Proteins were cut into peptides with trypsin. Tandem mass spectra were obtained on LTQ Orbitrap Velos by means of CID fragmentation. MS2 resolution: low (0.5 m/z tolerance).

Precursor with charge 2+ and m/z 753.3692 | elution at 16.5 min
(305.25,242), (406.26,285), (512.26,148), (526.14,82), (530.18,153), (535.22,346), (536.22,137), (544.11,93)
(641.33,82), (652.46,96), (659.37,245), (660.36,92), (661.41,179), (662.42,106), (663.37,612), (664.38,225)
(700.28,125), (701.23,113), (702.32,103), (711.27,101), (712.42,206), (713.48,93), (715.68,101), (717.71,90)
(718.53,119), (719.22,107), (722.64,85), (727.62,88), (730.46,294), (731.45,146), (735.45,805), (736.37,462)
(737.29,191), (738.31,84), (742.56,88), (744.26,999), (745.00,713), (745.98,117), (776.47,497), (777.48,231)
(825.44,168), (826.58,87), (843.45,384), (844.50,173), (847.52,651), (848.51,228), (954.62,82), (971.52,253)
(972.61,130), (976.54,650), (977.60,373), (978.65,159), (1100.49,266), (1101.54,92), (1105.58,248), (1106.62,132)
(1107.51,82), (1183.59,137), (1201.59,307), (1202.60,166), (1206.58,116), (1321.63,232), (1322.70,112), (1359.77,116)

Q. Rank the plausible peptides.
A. LADTEEALQETSAK (confidence 99%)

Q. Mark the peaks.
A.
y3 +SAK 305.25
y4 +T 406.26
y5 +E 535.22
y6 +Q 663.37
y7 +L 776.47
y8 +A 847.52
y9 +E 976.54
y10 +E 1105.58
y11 +T 1206.58
y12 +D 1321.63
y12 2+ 661.41
b5 530.18
b6 +E 659.37
b7 +A 730.46
b8 +L 843.45
b9 +Q 971.52
b10 +E 1100.49
b11 +T 1201.59
b13 +SA 1359.77
b5-H2O 512.26
b6-H2O 641.33
b7-H2O 712.42
b8-H2O 825.44
b11-H2O 1183.59
precursor-H2O 2+ 744.26
y5 13C 536.22
b6 13C 660.36
y6 13C 664.38
b7-H2O 13C 713.48
b7 13C 731.45
y7 13C 777.48
b8-H2O 13C 826.58
b8 13C 844.50
y8 13C 848.51
b9 13C 972.61
y9 13C 977.60
b10 13C 1101.54
y10 13C 1106.62
b11 13C 1202.60
y12 13C 1322.70